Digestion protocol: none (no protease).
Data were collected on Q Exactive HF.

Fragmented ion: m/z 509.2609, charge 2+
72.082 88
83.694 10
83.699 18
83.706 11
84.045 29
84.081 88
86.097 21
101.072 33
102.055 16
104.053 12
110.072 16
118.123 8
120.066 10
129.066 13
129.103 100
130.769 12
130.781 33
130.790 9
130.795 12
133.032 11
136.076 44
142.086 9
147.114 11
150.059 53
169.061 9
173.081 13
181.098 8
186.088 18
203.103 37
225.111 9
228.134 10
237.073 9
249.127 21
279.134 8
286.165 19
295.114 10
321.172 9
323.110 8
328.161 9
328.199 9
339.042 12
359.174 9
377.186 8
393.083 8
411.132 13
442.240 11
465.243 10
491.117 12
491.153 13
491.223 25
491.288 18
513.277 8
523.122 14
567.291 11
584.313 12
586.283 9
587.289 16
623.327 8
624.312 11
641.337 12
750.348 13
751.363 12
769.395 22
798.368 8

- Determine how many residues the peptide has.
  A total of 9 residues.

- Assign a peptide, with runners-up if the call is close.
  - GQKQAQQVM: 99%

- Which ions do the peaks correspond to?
    72.082 imm V
  84.045 imm Q-NH3
  84.081 imm K-NH3
  101.072 imm Q
  104.053 imm M
  150.059 y1
  169.061 b2-NH3
  186.088 b2
  249.127 y2
  321.172 b6 2+
  328.161 QAQ internal
  328.199 KQA internal
  359.174 y3-H2O
  377.186 y3
  442.240 b4
  513.277 b5
  623.327 b6-H2O
  624.312 b6-NH3
  641.337 b6
  769.395 b7

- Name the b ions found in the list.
  b2, b4, b5, b6 and b7.

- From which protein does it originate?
  CCR4-NOT transcription complex subunit 1 (CNOT1, A5YKK6), residues 2362 to 2370.